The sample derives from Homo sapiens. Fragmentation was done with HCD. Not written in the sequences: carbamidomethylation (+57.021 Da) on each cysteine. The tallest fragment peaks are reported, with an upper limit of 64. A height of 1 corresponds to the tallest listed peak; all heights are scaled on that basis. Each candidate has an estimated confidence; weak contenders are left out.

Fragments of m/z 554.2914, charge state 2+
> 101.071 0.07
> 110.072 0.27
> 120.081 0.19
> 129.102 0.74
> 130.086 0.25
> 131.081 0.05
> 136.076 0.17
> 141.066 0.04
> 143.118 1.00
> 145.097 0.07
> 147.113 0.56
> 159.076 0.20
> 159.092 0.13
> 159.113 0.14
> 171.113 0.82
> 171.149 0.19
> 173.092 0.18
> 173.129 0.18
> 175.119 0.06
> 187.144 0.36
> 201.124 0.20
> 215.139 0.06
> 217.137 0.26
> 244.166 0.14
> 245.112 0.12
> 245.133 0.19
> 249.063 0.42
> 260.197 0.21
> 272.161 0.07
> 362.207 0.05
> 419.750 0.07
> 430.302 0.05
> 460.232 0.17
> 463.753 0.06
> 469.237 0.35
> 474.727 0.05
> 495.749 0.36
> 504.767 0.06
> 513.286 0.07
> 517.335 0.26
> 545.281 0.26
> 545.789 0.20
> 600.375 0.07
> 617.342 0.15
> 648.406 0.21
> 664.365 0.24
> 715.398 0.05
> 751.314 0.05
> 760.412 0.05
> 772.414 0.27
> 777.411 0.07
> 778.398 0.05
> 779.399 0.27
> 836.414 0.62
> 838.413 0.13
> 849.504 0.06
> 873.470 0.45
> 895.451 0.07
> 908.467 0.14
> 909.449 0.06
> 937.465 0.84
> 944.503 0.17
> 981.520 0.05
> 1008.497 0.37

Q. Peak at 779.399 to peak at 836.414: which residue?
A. For a gap of 57.015, the match is glycine (G), with residue mass 57.021.

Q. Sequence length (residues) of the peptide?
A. The peptide has 11 residues.

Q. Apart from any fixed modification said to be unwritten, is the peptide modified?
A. Yes (oxidation on M6).

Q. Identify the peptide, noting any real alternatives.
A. VATGDM(+15.99)SGLLK (almost certain, 99%)

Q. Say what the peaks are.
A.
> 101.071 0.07 ?
> 110.072 0.27 ?
> 120.081 0.19 ?
> 129.102 0.74 y1-H2O
> 130.086 0.25 y1-NH3
> 131.081 0.05 internal TG-CO
> 136.076 0.17 ?
> 141.066 0.04 internal TG-H2O
> 143.118 1.00 a2
> 145.097 0.07 internal AT-CO
> 147.113 0.56 y1
> 159.076 0.20 internal TG
> 159.092 0.13 ?
> 159.113 0.14 ?
> 171.113 0.82 b2
> 171.149 0.19 ?
> 173.092 0.18 internal AT
> 173.129 0.18 ?
> 175.119 0.06 ?
> 187.144 0.36 ?
> 201.124 0.20 ?
> 215.139 0.06 ?
> 217.137 0.26 ?
> 244.166 0.14 a3
> 245.112 0.12 ?
> 245.133 0.19 ?
> 249.063 0.42 ?
> 260.197 0.21 y2
> 272.161 0.07 b3
> 362.207 0.05 ?
> 419.750 0.07 ?
> 430.302 0.05 y4
> 460.232 0.17 y9-H2O++
> 463.753 0.06 ?
> 469.237 0.35 y9++
> 474.727 0.05 ?
> 495.749 0.36 y10-H2O++
> 504.767 0.06 ?
> 513.286 0.07 ?
> 517.335 0.26 y5
> 545.281 0.26 precursor-H2O++
> 545.789 0.20 ?
> 600.375 0.07 y6-CH4SO
> 617.342 0.15 ?
> 648.406 0.21 ?
> 664.365 0.24 y6
> 715.398 0.05 y7-CH4SO
> 751.314 0.05 ?
> 760.412 0.05 ?
> 772.414 0.27 y8-CH4SO
> 777.411 0.07 ?
> 778.398 0.05 ?
> 779.399 0.27 y7
> 836.414 0.62 y8
> 838.413 0.13 ?
> 849.504 0.06 ?
> 873.470 0.45 y9-CH4SO
> 895.451 0.07 ?
> 908.467 0.14 ?
> 909.449 0.06 ?
> 937.465 0.84 y9
> 944.503 0.17 y10-CH4SO
> 981.520 0.05 ?
> 1008.497 0.37 y10

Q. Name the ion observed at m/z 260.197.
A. Identity of m/z 260.197: y2 - the last 2 residues (LK), charge 1+.

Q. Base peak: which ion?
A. The peak at m/z 143.118 is the ion a2, which here means the first 2 residues (VA), charge 1+, minus CO.

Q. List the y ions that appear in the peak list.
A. y1, y2, y4, y5, y6, y7, y8, y9 and y10.